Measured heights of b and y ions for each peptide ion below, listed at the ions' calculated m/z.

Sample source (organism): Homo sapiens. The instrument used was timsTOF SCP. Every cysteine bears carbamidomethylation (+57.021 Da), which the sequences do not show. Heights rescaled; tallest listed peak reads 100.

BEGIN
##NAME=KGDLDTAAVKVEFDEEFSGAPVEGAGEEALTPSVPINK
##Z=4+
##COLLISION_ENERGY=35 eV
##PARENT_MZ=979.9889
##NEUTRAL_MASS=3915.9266
| MZ | INTENSITY | label |
| --- | --- | --- |
| 261.156 | 61 | y(2) |
| 377.727 | 53 | y(7)++ |
| 428.250 | 46 | y(8)++ |
| 471.293 | 74 | y(4) |
| 570.361 | 41 | y(5) |
| 614.333 | 54 | b(12)++ |
| 649.354 | 61 | y(12)++ |
| 713.383 | 75 | y(14)++ |
| 754.446 | 100 | y(7) |
| 855.493 | 46 | y(8) |
| 871.452 | 47 | b(9) |
| 874.423 | 49 | b(16)++ |
| 968.578 | 52 | y(9) |
| 991.473 | 55 | b(18)++ |
| 1039.615 | 43 | y(10) |
| 1055.502 | 55 | b(20)++ |
| 1168.657 | 12 | y(11) |
| 1246.595 | 11 | b(24)++ |
END

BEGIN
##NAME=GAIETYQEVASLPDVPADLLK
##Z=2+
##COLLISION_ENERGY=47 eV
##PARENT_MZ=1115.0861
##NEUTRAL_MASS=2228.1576
| MZ | INTENSITY | label |
| --- | --- | --- |
| 371.193 | 44 | b(4) |
| 373.281 | 77 | y(3) |
| 472.240 | 67 | b(5) |
| 488.308 | 38 | y(4) |
| 559.345 | 31 | y(5) |
| 635.304 | 63 | b(6) |
| 656.398 | 100 | y(6) |
| 755.466 | 38 | y(7) |
| 763.362 | 62 | b(7) |
| 870.493 | 29 | y(8) |
| 892.405 | 45 | b(8) |
| 967.546 | 82 | y(9) |
| 991.473 | 6 | b(9) |
| 1062.510 | 47 | b(10) |
| 1080.630 | 22 | y(10) |
| 1149.542 | 51 | b(11) |
| 1167.662 | 19 | y(11) |
| 1238.699 | 48 | y(12) |
| 1262.626 | 36 | b(12) |
| 1337.767 | 6 | y(13) |
| 1466.810 | 14 | y(14) |
| 1594.869 | 20 | y(15) |
END

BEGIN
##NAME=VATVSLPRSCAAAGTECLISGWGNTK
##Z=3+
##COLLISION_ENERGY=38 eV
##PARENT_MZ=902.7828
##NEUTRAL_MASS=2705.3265
| MZ | INTENSITY | label |
| --- | --- | --- |
| 248.160 | 28 | y(2) |
| 362.203 | 81 | y(3) |
| 371.229 | 68 | b(4) |
| 419.225 | 63 | y(4) |
| 458.261 | 79 | b(5) |
| 571.345 | 100 | b(6) |
| 605.304 | 71 | y(5) |
| 662.326 | 62 | y(6) |
| 711.838 | 84 | y(13)++ |
| 749.358 | 50 | y(7) |
| 818.393 | 7 | y(16)++ |
| 862.442 | 22 | y(8) |
| 1023.011 | 28 | b(20)++ |
| 1071.562 | 14 | b(10) |
| 1135.556 | 39 | y(10) |
| 1264.599 | 46 | y(11) |
| 1422.668 | 38 | y(13) |
END